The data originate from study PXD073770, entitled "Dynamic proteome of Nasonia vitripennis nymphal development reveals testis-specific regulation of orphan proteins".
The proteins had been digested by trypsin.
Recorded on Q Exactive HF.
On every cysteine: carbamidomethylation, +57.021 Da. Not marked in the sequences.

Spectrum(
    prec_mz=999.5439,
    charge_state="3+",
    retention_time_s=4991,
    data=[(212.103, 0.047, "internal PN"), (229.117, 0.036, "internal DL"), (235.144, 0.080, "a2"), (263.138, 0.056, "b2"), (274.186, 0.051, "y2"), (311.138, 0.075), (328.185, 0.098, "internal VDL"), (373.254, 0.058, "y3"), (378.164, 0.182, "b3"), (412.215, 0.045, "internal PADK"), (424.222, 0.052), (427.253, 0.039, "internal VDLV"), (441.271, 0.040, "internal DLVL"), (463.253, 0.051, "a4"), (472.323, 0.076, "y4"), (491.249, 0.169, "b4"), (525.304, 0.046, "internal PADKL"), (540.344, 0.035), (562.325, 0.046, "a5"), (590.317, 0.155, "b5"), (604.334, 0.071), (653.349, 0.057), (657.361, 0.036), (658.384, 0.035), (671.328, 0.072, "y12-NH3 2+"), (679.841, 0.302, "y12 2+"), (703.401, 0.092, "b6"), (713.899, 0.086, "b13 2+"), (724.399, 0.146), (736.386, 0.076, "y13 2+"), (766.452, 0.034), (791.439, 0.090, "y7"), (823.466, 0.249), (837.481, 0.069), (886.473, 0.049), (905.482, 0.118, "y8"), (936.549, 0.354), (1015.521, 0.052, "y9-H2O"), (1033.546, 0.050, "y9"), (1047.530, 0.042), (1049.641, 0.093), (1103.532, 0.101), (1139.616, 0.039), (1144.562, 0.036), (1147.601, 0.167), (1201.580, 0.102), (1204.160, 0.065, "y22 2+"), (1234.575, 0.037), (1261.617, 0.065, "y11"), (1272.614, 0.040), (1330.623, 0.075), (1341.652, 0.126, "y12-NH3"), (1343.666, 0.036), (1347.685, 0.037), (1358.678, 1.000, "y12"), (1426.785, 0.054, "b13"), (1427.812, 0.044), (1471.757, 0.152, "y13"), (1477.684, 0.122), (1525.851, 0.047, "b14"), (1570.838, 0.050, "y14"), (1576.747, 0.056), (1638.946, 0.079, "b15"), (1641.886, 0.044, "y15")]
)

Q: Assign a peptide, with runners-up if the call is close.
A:
1. YVDLVLPADKLQAVLPNNQNGFDVVVR: secure, 99%

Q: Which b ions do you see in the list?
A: b2, b3, b4, b5, b6, b13, b14 and b15.